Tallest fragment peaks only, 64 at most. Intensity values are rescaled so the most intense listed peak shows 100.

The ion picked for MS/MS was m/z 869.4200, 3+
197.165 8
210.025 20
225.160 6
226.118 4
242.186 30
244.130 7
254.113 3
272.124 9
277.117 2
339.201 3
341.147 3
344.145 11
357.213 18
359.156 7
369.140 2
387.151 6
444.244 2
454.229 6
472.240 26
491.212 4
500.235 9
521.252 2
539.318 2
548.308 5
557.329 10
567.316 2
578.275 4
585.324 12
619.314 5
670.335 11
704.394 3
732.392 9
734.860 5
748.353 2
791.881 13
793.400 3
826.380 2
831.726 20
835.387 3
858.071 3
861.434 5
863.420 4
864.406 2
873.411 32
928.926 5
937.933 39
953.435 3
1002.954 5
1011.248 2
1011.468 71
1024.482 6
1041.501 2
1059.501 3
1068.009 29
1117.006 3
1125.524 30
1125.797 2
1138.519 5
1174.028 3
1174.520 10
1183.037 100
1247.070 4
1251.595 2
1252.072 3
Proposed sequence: LKDDLFEYNEALNAC(+57.02)GSTPHRR, 0.99
PTMs: carbamidomethylation on C15
Monoisotopic mass: 2605.2343 Da
Precursor mass error: +1.5 ppm
Cleavages seen: 13 of 21
Organism: Leishmania tarentolae
Neutral mass: 2605.238 Da
Peaks accounted for:
1041.50,y_9
521.25,y_9^2
578.28,y_10^2 +N
670.34,y_12^2 +AL
734.86,y_13^2 +E
791.88,y_14^2 +N
873.41,y_15^2 +Y
937.93,y_16^2 +E
1011.47,y_17^2 +F
1068.01,y_18^2 +L
1125.52,y_19^2 +D
1183.04,y_20^2 +D
831.73,y_21^3 +K
242.19,b_2 +LK
357.21,b_3 +D
472.24,b_4 +D
585.32,b_5 +L
732.39,b_6 +F
861.43,b_7 +E
1138.52,b_20^2
548.31,y_4-NH3
793.40,y_7-NH3
953.44,y_8-NH3
1251.60,y_11-NH3
864.41,y_15-H2O^2
928.93,y_16-H2O^2
1002.95,y_17-NH3^2
1059.50,y_18-NH3^2
1117.01,y_19-NH3^2
1174.03,y_20-H2O^2
1174.52,y_20-NH3^2
225.16,b_2-NH3
339.20,b_3-H2O
454.23,b_4-H2O
567.32,b_5-H2O
444.24,a_4
557.33,a_5
704.39,a_6
863.42,p-H2O^3
244.13,int. KD
277.12,int. FE
344.15,int. DDL
359.16,int. KDD
491.21,int. DDLF

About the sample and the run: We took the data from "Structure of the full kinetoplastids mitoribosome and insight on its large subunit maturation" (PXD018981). Species listed for the study: Leishmania tarentolae and Trypanosoma cruzi cruzi. The peptides come from proteins digested with trypsin. Spectra were acquired by HCD fragmentation; the instrument was Q Exactive.